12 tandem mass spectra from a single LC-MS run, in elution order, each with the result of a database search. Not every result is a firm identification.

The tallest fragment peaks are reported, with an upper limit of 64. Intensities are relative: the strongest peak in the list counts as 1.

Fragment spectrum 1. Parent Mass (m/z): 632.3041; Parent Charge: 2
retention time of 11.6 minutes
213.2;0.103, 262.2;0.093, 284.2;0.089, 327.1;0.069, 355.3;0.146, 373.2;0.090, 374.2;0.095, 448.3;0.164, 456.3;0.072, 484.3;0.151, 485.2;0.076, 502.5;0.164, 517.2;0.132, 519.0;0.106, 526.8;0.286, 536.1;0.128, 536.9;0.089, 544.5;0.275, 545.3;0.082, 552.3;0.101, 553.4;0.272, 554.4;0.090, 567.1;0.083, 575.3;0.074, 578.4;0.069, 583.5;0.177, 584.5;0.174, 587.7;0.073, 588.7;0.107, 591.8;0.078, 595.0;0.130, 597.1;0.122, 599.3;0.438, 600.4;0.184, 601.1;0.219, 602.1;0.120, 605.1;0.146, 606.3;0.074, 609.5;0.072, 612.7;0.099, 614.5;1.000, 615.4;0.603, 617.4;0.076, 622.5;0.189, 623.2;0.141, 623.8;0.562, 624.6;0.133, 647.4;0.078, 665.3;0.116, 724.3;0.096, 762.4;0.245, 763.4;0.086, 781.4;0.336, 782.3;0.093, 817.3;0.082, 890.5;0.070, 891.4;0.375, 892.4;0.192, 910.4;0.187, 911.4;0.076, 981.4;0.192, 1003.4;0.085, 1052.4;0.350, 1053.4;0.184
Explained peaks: 374.2 (y3+), 615.4 (y5+), 891.4 (y7+), 553.4 (y9++), 597.1 (y10++), 373.2 (b4+), 890.5 (b8+), 355.3 (b4-H2O+), 484.3 (b5-H2O+ or y4-H2O+), 762.4 (y6+ or b7+), 623.8 (p-H2O++), 892.4 (y7+ M+1)
Best match: ASTIEM(+15.99)P(+15.99)QQAR [about even, 60%]

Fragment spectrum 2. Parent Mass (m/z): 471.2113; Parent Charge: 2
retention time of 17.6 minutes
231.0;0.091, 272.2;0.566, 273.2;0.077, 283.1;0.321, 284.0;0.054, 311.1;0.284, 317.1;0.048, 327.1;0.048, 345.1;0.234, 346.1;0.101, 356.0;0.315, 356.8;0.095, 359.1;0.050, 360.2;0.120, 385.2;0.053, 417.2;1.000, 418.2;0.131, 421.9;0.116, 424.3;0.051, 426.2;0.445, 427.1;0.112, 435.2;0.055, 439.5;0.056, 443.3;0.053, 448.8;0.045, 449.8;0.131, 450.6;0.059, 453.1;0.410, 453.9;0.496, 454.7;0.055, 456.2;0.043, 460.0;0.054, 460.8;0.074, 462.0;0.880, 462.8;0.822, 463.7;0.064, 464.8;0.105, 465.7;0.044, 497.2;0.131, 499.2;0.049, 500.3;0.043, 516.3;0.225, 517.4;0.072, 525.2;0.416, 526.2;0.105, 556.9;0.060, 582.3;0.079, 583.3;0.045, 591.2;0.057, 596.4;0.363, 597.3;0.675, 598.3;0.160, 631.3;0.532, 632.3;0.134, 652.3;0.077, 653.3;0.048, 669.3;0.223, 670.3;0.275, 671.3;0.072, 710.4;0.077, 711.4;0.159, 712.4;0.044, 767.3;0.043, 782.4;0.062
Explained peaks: 360.2 (y3+), 417.2 (y4+), 516.3 (y5+), 631.3 (y6+), 311.1 (b2+), 426.2 (b3+), 525.2 (b4+), 582.3 (b5+), 767.3 (b7+), 499.2 (y5-NH3+), 283.1 (a2+), 497.2 (a4+), 462.0 (p-H2O++), 418.2 (y4+ M+1), 427.1 (b3+ M+1), 517.4 (y5+ M+1), 526.2 (b4+ M+1), 632.3 (y6+ M+1)
Best match: M(+31.99)FDVGGQR [highly likely, 85%]

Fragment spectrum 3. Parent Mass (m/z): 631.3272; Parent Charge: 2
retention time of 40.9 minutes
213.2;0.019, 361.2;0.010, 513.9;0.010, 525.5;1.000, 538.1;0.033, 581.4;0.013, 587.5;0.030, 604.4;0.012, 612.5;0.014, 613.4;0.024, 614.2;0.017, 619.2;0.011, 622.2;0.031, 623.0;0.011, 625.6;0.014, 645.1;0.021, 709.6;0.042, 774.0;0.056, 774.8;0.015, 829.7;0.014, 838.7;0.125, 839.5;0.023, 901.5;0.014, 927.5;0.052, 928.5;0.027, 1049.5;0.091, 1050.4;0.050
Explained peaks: 361.2 (y3+), 1049.5 (y9+), 525.5 (y9++), 538.1 (b5+), 901.5 (b8+), 622.2 (p-H2O++), 1050.4 (y9+ M+1)
Best match: LVPEVM(+31.99)LSGER [about even, 40%]

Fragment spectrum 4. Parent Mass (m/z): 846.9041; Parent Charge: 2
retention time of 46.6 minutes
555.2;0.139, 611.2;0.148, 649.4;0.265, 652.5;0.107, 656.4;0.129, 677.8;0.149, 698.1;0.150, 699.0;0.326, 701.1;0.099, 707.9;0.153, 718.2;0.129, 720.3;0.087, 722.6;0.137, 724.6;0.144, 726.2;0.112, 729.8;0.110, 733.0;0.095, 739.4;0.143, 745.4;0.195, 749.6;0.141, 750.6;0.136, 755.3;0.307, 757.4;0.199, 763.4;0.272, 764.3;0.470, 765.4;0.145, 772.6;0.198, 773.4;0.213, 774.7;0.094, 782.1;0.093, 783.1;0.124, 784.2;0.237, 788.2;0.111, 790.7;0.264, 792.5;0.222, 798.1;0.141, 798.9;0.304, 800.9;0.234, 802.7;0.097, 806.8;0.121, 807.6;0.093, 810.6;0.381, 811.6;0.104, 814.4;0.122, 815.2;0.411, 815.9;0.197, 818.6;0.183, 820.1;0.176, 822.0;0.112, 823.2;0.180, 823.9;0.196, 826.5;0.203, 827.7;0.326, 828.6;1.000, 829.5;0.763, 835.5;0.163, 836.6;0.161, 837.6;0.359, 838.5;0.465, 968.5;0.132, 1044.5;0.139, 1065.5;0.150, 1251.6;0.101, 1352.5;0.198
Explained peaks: 649.4 (y5+), 764.3 (y6+), 835.5 (y7+), 1065.5 (y9+), 1251.6 (y11+), 1352.5 (y12+), 1044.5 (b10+), 611.2 (b6-NH3+), 837.6 (p-H2O++), 765.4 (y6+ M+1)
Best match: NLLTGETEADPEM(+31.99)IK [more likely than not, 80%]

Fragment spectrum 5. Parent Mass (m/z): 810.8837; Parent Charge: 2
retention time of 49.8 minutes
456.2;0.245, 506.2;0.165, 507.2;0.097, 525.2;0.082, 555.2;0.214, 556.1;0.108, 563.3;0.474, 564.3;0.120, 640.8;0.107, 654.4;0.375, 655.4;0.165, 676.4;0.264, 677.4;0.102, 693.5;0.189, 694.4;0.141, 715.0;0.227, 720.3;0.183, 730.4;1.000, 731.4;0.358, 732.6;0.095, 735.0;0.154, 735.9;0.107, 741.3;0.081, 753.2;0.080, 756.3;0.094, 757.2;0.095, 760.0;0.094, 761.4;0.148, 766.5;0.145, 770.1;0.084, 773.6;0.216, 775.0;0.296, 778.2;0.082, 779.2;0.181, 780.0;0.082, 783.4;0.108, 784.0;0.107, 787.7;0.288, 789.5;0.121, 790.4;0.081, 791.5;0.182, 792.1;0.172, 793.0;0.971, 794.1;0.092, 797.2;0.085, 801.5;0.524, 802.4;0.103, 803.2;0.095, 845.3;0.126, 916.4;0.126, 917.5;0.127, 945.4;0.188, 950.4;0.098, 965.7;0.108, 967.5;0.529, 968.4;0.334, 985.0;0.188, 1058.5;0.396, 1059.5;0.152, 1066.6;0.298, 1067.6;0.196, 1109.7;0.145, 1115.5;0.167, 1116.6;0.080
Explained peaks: 506.2 (y4+), 563.3 (y5+), 676.4 (y6+), 967.5 (y8+), 1066.6 (y9+), 456.2 (b3+), 555.2 (b4+), 654.4 (b5+), 945.4 (b7+), 1058.5 (b8+), 1115.5 (b9+), 801.5 (p-H2O++), 564.3 (y5+ M+1), 655.4 (b5+ M+1), 677.4 (y6+ M+1), 968.4 (y8+ M+1), 1059.5 (b8+ M+1), 1067.6 (y9+ M+1), 1116.6 (b9+ M+1)
Best match: M(+31.99)YEVVYQIGTETR [highly likely, 85%]

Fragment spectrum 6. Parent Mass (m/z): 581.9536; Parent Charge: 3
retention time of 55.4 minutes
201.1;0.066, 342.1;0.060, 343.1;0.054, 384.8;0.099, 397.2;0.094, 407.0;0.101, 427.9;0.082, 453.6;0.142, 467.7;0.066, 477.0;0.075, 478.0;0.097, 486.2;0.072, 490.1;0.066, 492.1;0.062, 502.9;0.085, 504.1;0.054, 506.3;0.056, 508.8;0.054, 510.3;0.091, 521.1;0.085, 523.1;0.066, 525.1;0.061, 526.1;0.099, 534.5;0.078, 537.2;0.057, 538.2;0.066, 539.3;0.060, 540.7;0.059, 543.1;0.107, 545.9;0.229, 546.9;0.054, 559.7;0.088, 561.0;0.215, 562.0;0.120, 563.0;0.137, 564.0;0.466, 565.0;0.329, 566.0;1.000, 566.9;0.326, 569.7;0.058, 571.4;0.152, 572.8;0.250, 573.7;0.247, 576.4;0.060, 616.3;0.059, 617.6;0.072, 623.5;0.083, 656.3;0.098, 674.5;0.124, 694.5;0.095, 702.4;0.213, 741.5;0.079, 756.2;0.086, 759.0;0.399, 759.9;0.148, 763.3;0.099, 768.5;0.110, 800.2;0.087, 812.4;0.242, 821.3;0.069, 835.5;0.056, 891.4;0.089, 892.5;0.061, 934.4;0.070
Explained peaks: 397.2 (y3+), 510.3 (y4+), 623.5 (y5+), 694.5 (y6+), 768.5 (y13++), 526.1 (b9++), 674.5 (b12++), 756.2 (b13++)
Best match: AHM(+31.99)GMFTELAILYSK [about even, 60%]; AHMGM(+31.99)FTELAILYSK [less likely, 30%]

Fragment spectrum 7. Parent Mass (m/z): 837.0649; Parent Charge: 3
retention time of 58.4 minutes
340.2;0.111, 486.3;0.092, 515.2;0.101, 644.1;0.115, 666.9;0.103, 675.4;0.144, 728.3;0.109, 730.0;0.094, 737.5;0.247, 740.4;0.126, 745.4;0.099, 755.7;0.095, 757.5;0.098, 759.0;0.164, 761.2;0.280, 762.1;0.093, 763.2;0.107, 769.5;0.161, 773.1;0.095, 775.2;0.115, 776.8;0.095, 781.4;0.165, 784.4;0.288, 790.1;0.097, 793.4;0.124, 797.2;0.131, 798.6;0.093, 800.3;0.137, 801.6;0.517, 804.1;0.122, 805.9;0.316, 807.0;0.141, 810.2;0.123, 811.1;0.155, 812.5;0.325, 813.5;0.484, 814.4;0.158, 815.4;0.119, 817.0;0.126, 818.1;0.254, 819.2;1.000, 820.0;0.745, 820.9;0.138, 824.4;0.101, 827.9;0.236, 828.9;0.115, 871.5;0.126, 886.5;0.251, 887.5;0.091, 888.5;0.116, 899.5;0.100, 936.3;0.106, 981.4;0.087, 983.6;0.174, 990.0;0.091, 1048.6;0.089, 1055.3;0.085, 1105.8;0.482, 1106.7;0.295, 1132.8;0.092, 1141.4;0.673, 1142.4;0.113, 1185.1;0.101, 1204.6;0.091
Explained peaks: 515.2 (y5+), 644.1 (y6+), 757.5 (y7+), 871.5 (y8+), 781.4 (y14++), 899.5 (y16++), 1105.8 (y20++), 1141.4 (y21++), 763.2 (b14++), 820.0 (b15++), 740.4 (y7-NH3+), 793.4 (b8-H2O+)
Best match: VEAPSLDVHM(+31.99)DSPDINIEGPDVK [highly likely, 85%]

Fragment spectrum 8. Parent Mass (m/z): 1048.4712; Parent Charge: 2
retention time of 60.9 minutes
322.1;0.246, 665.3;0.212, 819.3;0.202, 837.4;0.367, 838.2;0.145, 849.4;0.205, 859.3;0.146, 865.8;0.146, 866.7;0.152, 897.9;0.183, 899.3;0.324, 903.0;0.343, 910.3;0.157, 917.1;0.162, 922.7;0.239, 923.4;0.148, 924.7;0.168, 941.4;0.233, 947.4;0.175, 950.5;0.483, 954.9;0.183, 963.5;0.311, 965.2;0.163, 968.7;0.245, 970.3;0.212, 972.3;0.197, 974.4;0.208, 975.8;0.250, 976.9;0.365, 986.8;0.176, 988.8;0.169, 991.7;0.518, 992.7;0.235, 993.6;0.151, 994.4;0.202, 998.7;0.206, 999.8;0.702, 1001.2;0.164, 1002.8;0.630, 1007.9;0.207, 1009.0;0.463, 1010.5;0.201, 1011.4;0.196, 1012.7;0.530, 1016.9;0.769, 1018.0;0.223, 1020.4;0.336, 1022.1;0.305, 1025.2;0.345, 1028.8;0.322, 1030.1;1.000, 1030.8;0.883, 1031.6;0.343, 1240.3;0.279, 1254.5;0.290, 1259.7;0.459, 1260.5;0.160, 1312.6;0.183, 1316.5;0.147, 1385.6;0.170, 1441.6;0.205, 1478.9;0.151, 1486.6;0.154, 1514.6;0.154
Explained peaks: 322.1 (y2+), 665.3 (y5+), 837.4 (y7+), 950.5 (y8+), 1312.6 (y11+), 1441.6 (y12+), 923.4 (y15++), 1259.7 (b10+), 1316.5 (b11+), 819.3 (y7-H2O+), 1514.6 (b13-H2O+)
Best match: M(+31.99)SQYLESM(+15.99)QIGDTIEFR [about even, 40%]

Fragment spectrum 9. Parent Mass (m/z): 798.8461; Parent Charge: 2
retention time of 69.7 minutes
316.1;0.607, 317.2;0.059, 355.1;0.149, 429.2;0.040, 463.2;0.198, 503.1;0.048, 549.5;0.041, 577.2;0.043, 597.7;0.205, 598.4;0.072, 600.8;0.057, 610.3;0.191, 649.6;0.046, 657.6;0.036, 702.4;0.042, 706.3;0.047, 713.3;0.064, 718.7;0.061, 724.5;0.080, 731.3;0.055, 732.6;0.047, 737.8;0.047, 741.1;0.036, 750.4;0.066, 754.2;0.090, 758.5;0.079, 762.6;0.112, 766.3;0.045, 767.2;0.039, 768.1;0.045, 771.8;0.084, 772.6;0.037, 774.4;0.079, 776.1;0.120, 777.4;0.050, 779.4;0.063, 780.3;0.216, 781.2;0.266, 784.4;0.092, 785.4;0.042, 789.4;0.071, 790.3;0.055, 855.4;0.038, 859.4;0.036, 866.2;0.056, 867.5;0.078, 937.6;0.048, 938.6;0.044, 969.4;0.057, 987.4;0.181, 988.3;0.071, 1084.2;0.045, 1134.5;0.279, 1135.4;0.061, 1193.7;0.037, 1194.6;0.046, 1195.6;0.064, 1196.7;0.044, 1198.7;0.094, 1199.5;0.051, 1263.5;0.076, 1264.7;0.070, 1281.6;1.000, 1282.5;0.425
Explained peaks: 316.1 (y3+), 463.2 (y4+), 610.3 (y5+), 937.6 (y9+), 1282.5 (y12+), 731.3 (b8+), 859.4 (b10+), 987.4 (b11+), 1134.5 (b12+), 1281.6 (b13+), 777.4 (y7-H2O+), 713.3 (b8-H2O+), 784.4 (b9-H2O+), 969.4 (b11-H2O+), 1263.5 (b13-H2O+), 785.4 (b9-H2O+ M+1), 988.3 (b11+ M+1), 1135.4 (b12+ M+1), 1264.7 (b13-H2O+ M+1)
Best match: LSGGDDDAAGQFFPEA [highly likely, 90%]

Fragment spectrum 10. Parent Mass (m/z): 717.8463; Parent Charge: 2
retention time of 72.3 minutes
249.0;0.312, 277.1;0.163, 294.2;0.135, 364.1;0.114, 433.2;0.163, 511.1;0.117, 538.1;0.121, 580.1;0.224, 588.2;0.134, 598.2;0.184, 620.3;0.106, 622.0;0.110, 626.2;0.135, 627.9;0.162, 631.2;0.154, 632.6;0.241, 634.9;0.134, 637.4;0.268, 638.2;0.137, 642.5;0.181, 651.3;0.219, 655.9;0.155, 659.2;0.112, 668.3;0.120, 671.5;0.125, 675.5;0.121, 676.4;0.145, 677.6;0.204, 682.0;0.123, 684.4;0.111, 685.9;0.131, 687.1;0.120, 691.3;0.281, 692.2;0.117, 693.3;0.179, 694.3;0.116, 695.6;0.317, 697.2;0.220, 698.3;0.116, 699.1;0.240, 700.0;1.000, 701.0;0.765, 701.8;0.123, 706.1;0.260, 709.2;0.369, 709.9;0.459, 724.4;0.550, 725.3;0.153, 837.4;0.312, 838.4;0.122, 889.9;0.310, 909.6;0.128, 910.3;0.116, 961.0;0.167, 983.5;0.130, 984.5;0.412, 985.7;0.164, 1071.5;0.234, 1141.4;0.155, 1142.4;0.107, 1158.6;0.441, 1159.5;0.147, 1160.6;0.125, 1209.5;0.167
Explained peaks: 294.2 (y2+), 637.4 (y5+), 724.4 (y6+), 837.4 (y7+), 984.5 (y8+), 1071.5 (y9+), 1158.6 (y10+), 277.1 (b2+), 364.1 (b3+), 598.2 (b5+), 1141.4 (b10+), 620.3 (y5-NH3+), 433.2 (b4-H2O+), 693.3 (b6-H2O+), 249.0 (a2+), 580.1 (b5-H2O+ or y10++), 709.2 (p-H2O++), 638.2 (y5+ M+1), 725.3 (y6+ M+1), 838.4 (y7+ M+1), 985.7 (y8+ M+1), 1142.4 (b10+ M+1), 1159.5 (y10+ M+1)
Best match: M(+31.99)LSSFLSEDVFK [highly likely, 90%]

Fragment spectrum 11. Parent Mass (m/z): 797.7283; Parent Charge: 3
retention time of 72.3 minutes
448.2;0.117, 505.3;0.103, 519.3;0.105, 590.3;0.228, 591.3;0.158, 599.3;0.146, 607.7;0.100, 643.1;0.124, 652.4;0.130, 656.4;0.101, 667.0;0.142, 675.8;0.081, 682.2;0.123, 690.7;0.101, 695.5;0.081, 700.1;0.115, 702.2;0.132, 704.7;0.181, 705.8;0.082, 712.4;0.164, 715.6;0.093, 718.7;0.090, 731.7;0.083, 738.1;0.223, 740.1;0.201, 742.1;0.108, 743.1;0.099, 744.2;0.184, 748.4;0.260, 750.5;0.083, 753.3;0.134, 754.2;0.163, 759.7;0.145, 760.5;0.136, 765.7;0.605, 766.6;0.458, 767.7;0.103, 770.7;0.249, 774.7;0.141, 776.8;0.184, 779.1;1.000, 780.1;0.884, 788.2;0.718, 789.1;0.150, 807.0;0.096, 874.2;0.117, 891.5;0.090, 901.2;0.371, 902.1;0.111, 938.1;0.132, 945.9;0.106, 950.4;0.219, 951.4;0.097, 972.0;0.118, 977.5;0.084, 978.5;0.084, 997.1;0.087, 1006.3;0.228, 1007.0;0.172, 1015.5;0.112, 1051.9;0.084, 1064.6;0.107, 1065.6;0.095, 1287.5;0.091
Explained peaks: nothing assigned
Best match: no confident match

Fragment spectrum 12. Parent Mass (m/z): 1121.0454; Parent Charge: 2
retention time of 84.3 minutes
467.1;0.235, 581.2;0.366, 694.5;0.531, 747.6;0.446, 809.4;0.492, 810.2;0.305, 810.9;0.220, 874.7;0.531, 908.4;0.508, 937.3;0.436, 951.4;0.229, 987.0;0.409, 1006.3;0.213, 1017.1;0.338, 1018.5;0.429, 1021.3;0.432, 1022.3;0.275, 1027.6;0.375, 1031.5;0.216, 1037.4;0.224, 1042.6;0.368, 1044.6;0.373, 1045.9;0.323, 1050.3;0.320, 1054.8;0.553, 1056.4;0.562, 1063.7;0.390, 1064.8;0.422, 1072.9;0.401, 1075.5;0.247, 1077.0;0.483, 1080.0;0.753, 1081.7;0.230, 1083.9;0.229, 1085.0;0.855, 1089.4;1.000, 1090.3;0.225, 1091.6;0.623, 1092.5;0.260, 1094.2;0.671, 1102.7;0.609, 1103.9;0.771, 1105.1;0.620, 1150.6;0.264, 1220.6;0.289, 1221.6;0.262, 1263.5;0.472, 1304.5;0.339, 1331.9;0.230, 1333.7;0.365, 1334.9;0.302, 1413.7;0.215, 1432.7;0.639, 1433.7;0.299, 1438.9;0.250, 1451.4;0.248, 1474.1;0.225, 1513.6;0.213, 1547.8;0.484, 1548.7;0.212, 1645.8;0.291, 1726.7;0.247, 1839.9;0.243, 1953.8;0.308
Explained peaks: 1021.3 (y9+), 1547.8 (y14+), 1063.7 (y19++), 581.2 (b5+), 1006.3 (b9+), 1220.6 (b11+), 694.5 (y6+ or b6+), 1022.3 (y9+ M+1), 1221.6 (b11+ M+1), 1548.7 (y14+ M+1)
Best match: DNSM(+31.99)TLLQATLDIVETETSK [less likely, 35%]

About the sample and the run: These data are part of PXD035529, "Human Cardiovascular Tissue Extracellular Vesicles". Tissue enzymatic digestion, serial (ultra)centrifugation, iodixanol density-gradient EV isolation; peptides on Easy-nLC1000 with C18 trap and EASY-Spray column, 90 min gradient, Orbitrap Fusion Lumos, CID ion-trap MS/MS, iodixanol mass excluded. Recorded for this sample: organism: Homo sapiens; material: carotid artery tissue extracellular vesicles. Proteins were cut into peptides with trypsin. The instrument was Orbitrap Fusion Lumos, and the fragmentation method was CID. MS2 resolution: low (0.5 m/z tolerance).